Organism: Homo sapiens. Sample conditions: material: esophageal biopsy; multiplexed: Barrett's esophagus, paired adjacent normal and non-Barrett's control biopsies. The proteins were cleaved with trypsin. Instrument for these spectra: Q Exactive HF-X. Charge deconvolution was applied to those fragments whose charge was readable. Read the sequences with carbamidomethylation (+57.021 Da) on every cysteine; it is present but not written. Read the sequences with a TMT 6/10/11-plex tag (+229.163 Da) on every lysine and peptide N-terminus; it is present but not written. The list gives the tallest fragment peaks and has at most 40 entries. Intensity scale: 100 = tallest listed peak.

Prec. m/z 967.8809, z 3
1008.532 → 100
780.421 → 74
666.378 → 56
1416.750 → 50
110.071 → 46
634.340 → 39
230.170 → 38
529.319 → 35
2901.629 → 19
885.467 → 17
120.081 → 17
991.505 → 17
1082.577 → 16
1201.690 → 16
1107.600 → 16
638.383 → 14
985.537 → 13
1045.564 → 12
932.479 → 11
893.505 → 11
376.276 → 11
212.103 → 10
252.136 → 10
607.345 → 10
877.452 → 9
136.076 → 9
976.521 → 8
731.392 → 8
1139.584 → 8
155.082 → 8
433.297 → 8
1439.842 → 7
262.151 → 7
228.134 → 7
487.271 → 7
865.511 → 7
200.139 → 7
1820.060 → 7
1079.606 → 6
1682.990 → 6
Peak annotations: y1+ = 376.276; y7+ = 1082.577; y8+ = 1439.842; b5+ = 877.452; b6+ = 976.521; b7+ = 1139.584; b11+ = 1820.060; parent+ = 2901.629; F immonium = 120.081; Y immonium = 136.076; cleaved tag = 230.170
Proposed sequence: FLEEEVYPLLKPYESVMK
Reliability: 90%
Lower-ranked matches: none in contention
Backbone bonds with an ion: 6 of 17
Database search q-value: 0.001
Protein: Adenylosuccinate lyase (ADSL, P30566)
Location: 460-477
Measured neutral mass: 2900.621 Da
Residues the ladder does not order: F1-E5, P8-L10, P12-M17